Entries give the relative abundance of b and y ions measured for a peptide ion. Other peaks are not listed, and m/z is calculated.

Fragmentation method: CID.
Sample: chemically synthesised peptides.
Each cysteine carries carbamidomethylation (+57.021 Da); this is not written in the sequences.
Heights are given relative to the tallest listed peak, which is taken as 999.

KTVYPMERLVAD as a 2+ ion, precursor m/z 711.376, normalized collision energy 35
205.082 3 y2, 230.150 21 b2, 304.150 2 y3, 329.218 29 b3,
417.213 4 y7++, 417.234 4 y4, 425.212 1 b7++, 465.739 23 y8++,
492.282 135 b4, 503.263 15 b8++, 547.271 41 y9++, 559.805 53 b9++,
573.336 57 y5, 589.334 8 b5, 596.805 7 y10++, 609.339 349 b10++,
644.858 385 b11++, 647.329 6 y11++, 702.378 256 y6, 720.375 4 b6,
833.419 33 y7, 849.417 27 b7, 930.471 999 y8, 1005.519 17 b8,
1093.535 327 y9, 1118.603 18 b9, 1192.603 208 y10, 1217.671 15 b10,
1288.708 1 b11, 1293.651 253 y11

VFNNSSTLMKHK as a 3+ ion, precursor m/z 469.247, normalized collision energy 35
147.113 5 y1, 247.144 204 b2, 272.157 4 y4++, 284.172 27 y2,
361.187 15 b3, 379.223 5 y6++, 412.267 13 y3, 422.739 14 y7++,
475.230 8 b4, 523.277 93 y9++, 543.307 12 y4, 561.784 4 b10++,
562.262 37 b5, 580.298 999 y10++, 630.314 25 b11++, 649.294 3 b6,
653.832 651 y11++, 656.391 8 y5, 750.342 2 b7, 757.439 4 y6,
844.471 3 y7, 863.426 3 b8, 931.503 3 y8, 994.466 4 b9,
1045.546 1 y9, 1122.561 1 b10

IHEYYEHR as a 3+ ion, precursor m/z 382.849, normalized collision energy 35
126.079 1 b2++, 156.593 70 y2++, 175.119 75 y1, 221.114 15 y3++,
251.150 325 b2, 272.132 6 b4++, 302.646 33 y4++, 312.178 303 y2,
353.663 20 b5++, 418.185 12 b6++, 441.220 226 y3, 448.698 420 y6++,
486.714 28 b7++, 517.228 999 y7++, 543.256 127 b4, 604.284 88 y4,
706.320 61 b5, 767.347 28 y5, 835.362 27 b6, 896.390 12 y6